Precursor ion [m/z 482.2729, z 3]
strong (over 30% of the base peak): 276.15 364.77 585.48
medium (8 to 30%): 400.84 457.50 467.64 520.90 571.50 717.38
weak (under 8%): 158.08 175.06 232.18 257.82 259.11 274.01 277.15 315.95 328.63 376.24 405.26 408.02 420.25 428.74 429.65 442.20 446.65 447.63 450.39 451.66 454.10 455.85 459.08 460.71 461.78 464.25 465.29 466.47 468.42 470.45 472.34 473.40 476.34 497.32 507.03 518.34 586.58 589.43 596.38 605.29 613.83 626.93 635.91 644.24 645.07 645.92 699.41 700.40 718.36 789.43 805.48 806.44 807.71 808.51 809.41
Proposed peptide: [TMT6plex]-QRVDQALETR
Probability correct: 99%
PTMs: a TMT 6/10/11-plex tag on the N-terminus; Monoisotopic mass: 1443.7997 Da; Mass error: -1.9 ppm; Explained intensity: 65%; Precursor neutral mass: 1443.797 Da; Order taken from the database: Q1-R2, V3-D4
Assigned peaks: 175.06: y1, 276.15: y2, 364.77: b4++, 457.50: y8-H2O++, 464.25: b6++, 466.47: y8++, 518.34: y4, 520.90: b7++, 585.48: b8++ or a3, 589.43: y5, 635.91: b9++, 717.38: y6, 718.36: y6 isotope

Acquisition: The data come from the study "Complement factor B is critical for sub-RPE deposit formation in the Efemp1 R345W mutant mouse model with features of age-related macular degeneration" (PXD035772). The sample was obtained from Mus musculus. The proteins underwent trypsin digestion. The fragmentation method was CID, and the measurements were made on Orbitrap Fusion Lumos. Fragment masses are of low resolution, good to about 0.5 m/z.